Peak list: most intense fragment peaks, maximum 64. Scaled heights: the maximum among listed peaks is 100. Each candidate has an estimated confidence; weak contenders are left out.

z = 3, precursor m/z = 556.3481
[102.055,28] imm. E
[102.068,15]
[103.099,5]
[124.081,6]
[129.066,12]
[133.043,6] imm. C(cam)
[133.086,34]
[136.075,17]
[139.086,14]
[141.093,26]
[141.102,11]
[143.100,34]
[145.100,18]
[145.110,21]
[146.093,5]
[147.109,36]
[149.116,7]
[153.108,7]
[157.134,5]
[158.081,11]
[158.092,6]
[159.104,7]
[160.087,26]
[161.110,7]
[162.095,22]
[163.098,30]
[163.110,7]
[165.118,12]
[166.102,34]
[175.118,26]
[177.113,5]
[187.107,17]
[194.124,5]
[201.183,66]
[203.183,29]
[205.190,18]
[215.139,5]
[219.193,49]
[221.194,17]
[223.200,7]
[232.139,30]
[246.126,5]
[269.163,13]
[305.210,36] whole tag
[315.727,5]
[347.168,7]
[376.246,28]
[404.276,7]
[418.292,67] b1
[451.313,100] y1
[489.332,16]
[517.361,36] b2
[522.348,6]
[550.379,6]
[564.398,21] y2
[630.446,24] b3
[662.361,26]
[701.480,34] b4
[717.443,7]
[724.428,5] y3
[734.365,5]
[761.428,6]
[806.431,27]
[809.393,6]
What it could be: {"[+304.2054]-LVLAIEC[+57.0215]LK[+304.2054]": "99%"}
Mods: an iTRAQ 8-plex tag on the N-terminus, carbamidomethylation on C7 and an iTRAQ 8-plex tag on K9; Theoretical neutral mass: 1666.0313 Da; Precursor error: -5.3 ppm; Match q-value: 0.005; Precursor neutral mass: 1666.022 Da

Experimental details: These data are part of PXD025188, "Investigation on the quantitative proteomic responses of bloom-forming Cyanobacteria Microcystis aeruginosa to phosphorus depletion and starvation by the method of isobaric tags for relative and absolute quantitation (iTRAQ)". The biological source of the sample is Microcystis aeruginosa. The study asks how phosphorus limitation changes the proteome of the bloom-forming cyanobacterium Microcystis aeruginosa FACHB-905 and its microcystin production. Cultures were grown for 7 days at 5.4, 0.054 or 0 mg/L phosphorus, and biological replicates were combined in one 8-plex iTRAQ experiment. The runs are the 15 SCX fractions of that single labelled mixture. The sample: strain: FACHB-905; material: cells; medium: BG-11 with varied phosphorus; time: 7 days; mixed conditions: phosphorus 5.4 mg/L (2 replicates), 0.054 mg/L (3 replicates), 0 mg/L (3 replicates); fraction: SCX fraction 6. The digest was prepared with trypsin. Mass spectrometer: Q Exactive HF. Fragmentation method: HCD.